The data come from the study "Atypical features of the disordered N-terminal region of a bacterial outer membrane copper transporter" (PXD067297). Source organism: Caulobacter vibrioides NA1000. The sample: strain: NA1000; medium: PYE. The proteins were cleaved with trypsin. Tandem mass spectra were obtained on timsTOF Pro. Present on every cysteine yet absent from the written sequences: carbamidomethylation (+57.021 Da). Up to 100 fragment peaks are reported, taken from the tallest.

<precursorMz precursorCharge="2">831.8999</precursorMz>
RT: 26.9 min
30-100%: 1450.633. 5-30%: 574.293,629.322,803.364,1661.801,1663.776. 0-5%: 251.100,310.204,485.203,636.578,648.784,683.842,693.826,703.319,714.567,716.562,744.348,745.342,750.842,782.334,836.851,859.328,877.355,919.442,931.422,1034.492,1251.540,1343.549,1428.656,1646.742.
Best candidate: VIPGFM(ox)AQGGDPSGTGR
Posterior probability: 90%
Other possibilities: n/a
PTMs: oxidation on M6
Precursor error: +1.3 ppm
Backbone bonds with an ion: 5 of 16
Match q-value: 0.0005
Source protein: Peptidyl-prolyl cis-trans isomerase (CCNA_01655, A0A0H3C7Y1)
Observed mass: 1661.785 Da
Fragment ions: {"574.29": "y6", "648.78": "y13++", "803.36": "y9", "931.42": "y10", "1450.63": "y15"}